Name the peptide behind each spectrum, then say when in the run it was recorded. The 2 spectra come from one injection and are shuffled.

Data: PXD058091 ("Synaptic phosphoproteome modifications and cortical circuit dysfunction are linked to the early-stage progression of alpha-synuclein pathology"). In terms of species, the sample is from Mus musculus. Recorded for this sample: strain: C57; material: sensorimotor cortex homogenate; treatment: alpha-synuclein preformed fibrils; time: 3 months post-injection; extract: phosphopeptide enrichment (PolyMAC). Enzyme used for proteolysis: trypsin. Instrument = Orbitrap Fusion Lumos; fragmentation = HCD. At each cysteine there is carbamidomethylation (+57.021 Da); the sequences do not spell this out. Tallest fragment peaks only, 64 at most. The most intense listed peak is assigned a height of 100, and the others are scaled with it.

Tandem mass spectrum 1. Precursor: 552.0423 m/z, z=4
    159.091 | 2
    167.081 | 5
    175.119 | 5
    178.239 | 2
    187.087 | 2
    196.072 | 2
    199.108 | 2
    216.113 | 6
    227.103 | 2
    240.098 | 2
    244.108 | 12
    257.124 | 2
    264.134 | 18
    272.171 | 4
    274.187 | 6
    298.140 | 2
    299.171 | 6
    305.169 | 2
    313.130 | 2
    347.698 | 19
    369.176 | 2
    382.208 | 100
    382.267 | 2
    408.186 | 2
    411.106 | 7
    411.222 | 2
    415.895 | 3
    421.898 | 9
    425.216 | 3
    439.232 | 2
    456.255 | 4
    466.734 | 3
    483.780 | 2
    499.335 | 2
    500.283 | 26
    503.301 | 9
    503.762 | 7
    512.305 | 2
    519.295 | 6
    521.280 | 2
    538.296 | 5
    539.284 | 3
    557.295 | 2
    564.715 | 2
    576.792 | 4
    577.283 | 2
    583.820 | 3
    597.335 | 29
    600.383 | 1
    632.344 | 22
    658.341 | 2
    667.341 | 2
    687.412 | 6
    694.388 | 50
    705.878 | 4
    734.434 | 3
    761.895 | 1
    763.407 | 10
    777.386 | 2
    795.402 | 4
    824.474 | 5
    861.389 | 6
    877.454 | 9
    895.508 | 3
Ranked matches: {"QQPALEQFPEAAAHSTPVKR": 0.99}
Fragment ions:
    159.091 | 2 none
    167.081 | 5 none
    175.119 | 5 y1
    178.239 | 2 none
    187.087 | 2 none
    196.072 | 2 none
    199.108 | 2 none
    216.113 | 6 none
    227.103 | 2 none
    240.098 | 2 b2-NH3
    244.108 | 12 none
    257.124 | 2 b2
    264.134 | 18 none
    272.171 | 4 none
    274.187 | 6 none
    298.140 | 2 internal PEA
    299.171 | 6 y8+++
    305.169 | 2 none
    313.130 | 2 none
    347.698 | 19 none
    369.176 | 2 internal PEAA
    382.208 | 100 none
    382.267 | 2 none
    408.186 | 2 b4-NH3
    411.106 | 7 none
    411.222 | 2 internal PALE
    415.895 | 3 none
    421.898 | 9 y12+++
    425.216 | 3 b4
    439.232 | 2 none
    456.255 | 4 none
    466.734 | 3 none
    483.780 | 2 y9++
    499.335 | 2 y4
    500.283 | 26 none
    503.301 | 9 none
    503.762 | 7 none
    512.305 | 2 none
    519.295 | 6 y10++
    521.280 | 2 none
    538.296 | 5 b5
    539.284 | 3 internal PALEQ
    557.295 | 2 none
    564.715 | 2 none
    576.792 | 4 none
    577.283 | 2 none
    583.820 | 3 y11++
    597.335 | 29 none
    600.383 | 1 y5
    632.344 | 22 y12++
    658.341 | 2 none
    667.341 | 2 b6
    687.412 | 6 y6
    694.388 | 50 none
    705.878 | 4 y13++
    734.434 | 3 none
    761.895 | 1 none
    763.407 | 10 none
    777.386 | 2 b7-H2O
    795.402 | 4 b7
    824.474 | 5 y7
    861.389 | 6 none
    877.454 | 9 none
    895.508 | 3 y8
RT (min): 46.9

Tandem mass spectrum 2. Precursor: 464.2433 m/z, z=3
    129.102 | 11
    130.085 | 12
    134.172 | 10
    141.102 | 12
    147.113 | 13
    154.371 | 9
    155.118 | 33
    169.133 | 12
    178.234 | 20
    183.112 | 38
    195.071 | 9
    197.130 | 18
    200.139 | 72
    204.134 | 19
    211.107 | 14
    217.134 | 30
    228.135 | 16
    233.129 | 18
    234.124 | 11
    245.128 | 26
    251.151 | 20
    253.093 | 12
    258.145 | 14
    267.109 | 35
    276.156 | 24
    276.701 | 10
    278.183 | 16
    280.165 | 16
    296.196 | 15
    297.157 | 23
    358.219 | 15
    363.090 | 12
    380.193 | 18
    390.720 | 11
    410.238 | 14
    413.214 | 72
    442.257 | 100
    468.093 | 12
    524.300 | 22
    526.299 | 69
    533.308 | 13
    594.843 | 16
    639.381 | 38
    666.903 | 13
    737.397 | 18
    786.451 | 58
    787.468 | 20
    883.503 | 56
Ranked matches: {"NLS[+79.9663]LPFILHEK": 0.99}
Fragment ions:
    129.102 | 11 y1-H2O
    130.085 | 12 y1-NH3
    134.172 | 10 none
    141.102 | 12 none
    147.113 | 13 y1
    154.371 | 9 none
    155.118 | 33 none
    169.133 | 12 none
    178.234 | 20 none
    183.112 | 38 none
    195.071 | 9 none
    197.130 | 18 none
    200.139 | 72 a2
    204.134 | 19 none
    211.107 | 14 b2-NH3
    217.134 | 30 internal PF-CO
    228.135 | 16 b2
    233.129 | 18 none
    234.124 | 11 none
    245.128 | 26 internal PF
    251.151 | 20 internal LH
    253.093 | 12 none
    258.145 | 14 y2-H2O
    267.109 | 35 internal HE
    276.156 | 24 y2
    276.701 | 10 none
    278.183 | 16 none
    280.165 | 16 none
    296.196 | 15 none
    297.157 | 23 b3-H3PO4
    358.219 | 15 none
    363.090 | 12 none
    380.193 | 18 internal LHE
    390.720 | 11 none
    410.238 | 14 b4-H3PO4
    413.214 | 72 y3
    442.257 | 100 y7++
    468.093 | 12 none
    524.300 | 22 none
    526.299 | 69 y4
    533.308 | 13 y9-H3PO4++
    594.843 | 16 none
    639.381 | 38 y5
    666.903 | 13 none
    737.397 | 18 internal PFILHE
    786.451 | 58 y6
    787.468 | 20 none
    883.503 | 56 y7
RT (min): 89.3